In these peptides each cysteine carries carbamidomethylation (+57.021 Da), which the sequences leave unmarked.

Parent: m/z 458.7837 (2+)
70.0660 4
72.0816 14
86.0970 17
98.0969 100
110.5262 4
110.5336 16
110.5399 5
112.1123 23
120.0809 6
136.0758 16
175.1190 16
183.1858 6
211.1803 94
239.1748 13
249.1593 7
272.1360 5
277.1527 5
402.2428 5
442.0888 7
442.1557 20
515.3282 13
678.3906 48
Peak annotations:
y1	175.1190
y3	402.2428
b5	515.3282
y2-NH3	272.1360
b5-H2O^2	249.1593
imm. V	72.0816
imm. L/I	86.0970
Leading candidate: TVKSVLNR
Estimated probability: 90%
PTMs: none | Calculated mass: 915.5502 Da | Precursor mass error: +2.9 ppm | Backbone bonds with an ion: 2 of 7 | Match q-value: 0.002 | Protein's organism: Homo sapiens | Measured neutral mass: 915.553 Da | Order not shown by the fragments: T1-V5, L6-N7

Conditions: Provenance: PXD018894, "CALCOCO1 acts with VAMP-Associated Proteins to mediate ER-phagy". Biological source: Homo sapiens. Conditions of this sample: strain: Flp-In T-REx HEK293; material: cell lysate; genotype: stable expression of EGFP-CALCOCO1; treatment: bait: EGFP-CALCOCO1; extract: GFP immunoprecipitate. The proteins underwent trypsin digestion. Instrument: Q Exactive; fragmentation: HCD.